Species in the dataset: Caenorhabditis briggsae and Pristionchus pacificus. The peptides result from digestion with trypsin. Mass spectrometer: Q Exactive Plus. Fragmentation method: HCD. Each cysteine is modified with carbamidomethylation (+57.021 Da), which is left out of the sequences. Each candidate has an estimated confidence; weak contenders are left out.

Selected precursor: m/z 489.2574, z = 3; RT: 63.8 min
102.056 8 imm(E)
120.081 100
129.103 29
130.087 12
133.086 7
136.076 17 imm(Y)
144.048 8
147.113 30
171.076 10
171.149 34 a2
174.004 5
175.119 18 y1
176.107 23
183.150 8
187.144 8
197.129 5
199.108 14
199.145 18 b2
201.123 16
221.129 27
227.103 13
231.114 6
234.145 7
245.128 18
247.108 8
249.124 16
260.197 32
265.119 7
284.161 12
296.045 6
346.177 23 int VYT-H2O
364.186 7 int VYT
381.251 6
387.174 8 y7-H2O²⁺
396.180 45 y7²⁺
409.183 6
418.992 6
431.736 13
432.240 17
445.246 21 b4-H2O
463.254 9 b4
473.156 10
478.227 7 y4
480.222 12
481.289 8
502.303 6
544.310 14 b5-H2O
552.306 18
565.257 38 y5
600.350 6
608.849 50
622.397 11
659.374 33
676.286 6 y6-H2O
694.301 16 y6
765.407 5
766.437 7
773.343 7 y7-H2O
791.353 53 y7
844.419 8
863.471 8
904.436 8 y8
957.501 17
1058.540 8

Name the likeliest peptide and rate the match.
{"VVYTVLPESSSER": "very strong, 99%"}

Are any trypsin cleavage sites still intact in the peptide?
No site was missed.

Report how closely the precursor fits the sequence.
Theory gives m/z 489.2560; the error is then +3.0 ppm.